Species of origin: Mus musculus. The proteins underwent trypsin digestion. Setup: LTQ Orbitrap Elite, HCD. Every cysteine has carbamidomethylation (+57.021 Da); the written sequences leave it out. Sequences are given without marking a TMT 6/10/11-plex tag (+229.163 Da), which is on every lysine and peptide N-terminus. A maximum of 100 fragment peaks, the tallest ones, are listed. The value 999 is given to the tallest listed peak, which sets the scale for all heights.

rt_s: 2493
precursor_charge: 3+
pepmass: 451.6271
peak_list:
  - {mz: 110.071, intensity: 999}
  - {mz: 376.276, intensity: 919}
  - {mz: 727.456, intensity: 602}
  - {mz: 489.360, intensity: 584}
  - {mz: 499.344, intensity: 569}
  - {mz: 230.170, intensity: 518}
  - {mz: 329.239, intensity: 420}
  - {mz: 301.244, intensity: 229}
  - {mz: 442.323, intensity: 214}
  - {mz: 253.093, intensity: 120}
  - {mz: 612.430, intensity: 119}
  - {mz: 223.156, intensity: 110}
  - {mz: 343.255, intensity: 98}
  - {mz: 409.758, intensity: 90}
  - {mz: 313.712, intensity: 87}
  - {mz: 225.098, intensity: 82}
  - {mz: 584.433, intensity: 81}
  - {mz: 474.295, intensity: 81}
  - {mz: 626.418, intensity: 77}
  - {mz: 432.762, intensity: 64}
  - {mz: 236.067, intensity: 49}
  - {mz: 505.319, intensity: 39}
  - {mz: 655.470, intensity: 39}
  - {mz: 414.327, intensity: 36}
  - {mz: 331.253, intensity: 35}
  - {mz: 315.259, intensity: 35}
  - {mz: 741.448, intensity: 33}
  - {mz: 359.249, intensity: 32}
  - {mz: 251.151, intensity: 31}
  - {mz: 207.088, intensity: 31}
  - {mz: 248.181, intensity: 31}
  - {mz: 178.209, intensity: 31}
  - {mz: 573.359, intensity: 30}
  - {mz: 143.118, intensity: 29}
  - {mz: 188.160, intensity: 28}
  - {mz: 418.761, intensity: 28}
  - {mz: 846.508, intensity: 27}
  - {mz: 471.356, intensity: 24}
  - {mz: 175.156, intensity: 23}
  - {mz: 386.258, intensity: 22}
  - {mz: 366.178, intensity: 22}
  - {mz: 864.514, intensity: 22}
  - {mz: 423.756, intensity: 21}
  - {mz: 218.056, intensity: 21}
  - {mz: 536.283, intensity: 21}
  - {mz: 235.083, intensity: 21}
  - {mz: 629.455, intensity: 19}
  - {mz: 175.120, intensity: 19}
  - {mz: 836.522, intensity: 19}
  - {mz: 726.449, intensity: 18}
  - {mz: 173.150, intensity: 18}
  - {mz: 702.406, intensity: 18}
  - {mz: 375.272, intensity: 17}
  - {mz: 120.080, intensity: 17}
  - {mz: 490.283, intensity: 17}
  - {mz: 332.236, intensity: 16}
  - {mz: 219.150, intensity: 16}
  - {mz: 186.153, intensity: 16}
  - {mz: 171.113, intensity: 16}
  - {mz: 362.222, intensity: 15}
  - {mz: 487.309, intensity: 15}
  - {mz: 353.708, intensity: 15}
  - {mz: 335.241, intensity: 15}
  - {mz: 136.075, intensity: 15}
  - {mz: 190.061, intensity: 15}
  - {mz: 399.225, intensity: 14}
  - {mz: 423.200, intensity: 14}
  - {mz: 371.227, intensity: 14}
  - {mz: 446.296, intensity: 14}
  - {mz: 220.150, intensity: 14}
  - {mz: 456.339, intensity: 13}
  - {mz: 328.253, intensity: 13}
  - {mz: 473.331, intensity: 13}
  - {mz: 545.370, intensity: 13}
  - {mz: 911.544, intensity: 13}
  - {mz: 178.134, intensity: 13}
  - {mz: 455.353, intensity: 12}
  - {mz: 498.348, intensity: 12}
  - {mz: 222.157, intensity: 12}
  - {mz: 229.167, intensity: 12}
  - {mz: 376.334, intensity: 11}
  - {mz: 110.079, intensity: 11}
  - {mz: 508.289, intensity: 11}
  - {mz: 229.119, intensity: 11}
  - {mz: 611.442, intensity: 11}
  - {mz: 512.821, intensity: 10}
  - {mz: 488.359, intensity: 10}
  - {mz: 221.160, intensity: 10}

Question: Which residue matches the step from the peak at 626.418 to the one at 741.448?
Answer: gap=115.030; residue=aspartate (D); residue mass=115.027

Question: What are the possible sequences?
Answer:
1. VIGIDHIK (confidence 0.99)

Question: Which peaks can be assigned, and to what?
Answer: {"110.071": "immonium H", "143.118": "IG-CO internal", "171.113": "IG internal", "223.156": "HI-CO internal", "225.098": "DH-CO internal", "229.119": "ID internal", "230.170": "intact tag", "251.151": "HI internal", "253.093": "DH internal", "301.244": "a1", "313.712": "y3++", "329.239": "b1", "359.249": "y1-NH3", "362.222": "y4-H2O++", "366.178": "IDH internal", "371.227": "y4++", "376.276": "y1", "399.225": "IGID internal", "414.327": "a2", "418.761": "y5-H2O++", "423.200": "GIDH internal", "423.756": "b6-H2O++", "432.762": "b6++", "442.323": "b2", "489.360": "y2", "499.344": "b3", "512.821": "y7++", "584.433": "a4", "612.430": "b4", "626.418": "y3", "727.456": "b5", "741.448": "y4", "836.522": "y5-H2O", "846.508": "b6-H2O", "864.514": "b6", "911.544": "y6"}

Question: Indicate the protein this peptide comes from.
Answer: Protein-L-isoaspartate(D-aspartate) O-methyltransferase (Pcmt1, P23506), residues 106 to 113.